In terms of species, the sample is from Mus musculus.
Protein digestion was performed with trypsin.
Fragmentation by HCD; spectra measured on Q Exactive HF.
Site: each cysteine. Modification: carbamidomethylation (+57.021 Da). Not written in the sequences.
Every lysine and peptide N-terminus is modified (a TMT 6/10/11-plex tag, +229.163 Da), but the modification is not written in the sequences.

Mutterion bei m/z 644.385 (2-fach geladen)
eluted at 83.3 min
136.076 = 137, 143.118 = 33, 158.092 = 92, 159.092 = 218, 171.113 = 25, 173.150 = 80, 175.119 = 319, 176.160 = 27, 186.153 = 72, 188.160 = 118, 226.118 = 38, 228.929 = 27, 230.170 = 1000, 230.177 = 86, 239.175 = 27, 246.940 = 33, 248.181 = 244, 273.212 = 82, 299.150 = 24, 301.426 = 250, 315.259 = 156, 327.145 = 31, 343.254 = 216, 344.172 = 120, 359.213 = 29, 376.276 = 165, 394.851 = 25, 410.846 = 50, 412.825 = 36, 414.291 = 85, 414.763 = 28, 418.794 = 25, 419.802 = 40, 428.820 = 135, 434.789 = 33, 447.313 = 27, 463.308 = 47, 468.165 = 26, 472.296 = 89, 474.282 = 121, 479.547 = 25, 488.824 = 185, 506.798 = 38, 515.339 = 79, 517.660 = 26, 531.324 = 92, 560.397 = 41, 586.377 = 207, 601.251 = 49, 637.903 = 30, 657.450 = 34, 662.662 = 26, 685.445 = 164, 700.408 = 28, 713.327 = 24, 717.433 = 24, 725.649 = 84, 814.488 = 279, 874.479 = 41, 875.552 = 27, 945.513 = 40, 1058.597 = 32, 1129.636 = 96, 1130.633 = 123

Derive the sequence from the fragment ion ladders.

The precursor sits at m/z 644.385 with charge 2+, so the neutral mass is 1286.755 Da.

Series: y; read from: C-terminus; start: water plus a proton (19.018):
y1 175.119: +156.101 = R
y3 474.282: +299.163 = a gap that could be L/I + W
y? 874.479: +400.197 = an unassigned stretch
y? 945.513: +71.034 = A
Difference between MH+ and the last y ion: 342.25 = L/I with the terminal +229.16

b series from the N-terminal end, starting value H+ (1.007):
b1 343.254: +342.247 = L/I with the terminal +229.16
b2 414.291: +71.037 = A
b3 515.339: +101.048 = T
b4 586.377: +71.038 = A
b5 685.445: +99.068 = V
b6 814.488: +129.043 = E
From the last b ion up to MH+ less water: 455.26 = an unassigned stretch

The steps fix LATAVE[299.163 Da]R, where a mass stands for residues that they leave open. Mass does not tell L from I, so L stands for either.

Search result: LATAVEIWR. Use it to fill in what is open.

Gap 299.163 -> IW (299.163)
Calculated mass 1286.755 Da; observed 1286.755 Da.

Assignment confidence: 99%
Peaks accounted for: 175.12 [y1]; 474.28 [y3]; 874.48 [y7]; 945.51 [y8]; 343.25 [b1]; 414.29 [b2]; 515.34 [b3]; 586.38 [b4]; 685.45 [b5]; 814.49 [b6]; 158.09 [y1-NH3]; 344.17 [y2-NH3]; 315.26 [a1]; 657.45 [a5]; 159.09 [immonium W]; 230.17 [intact tag]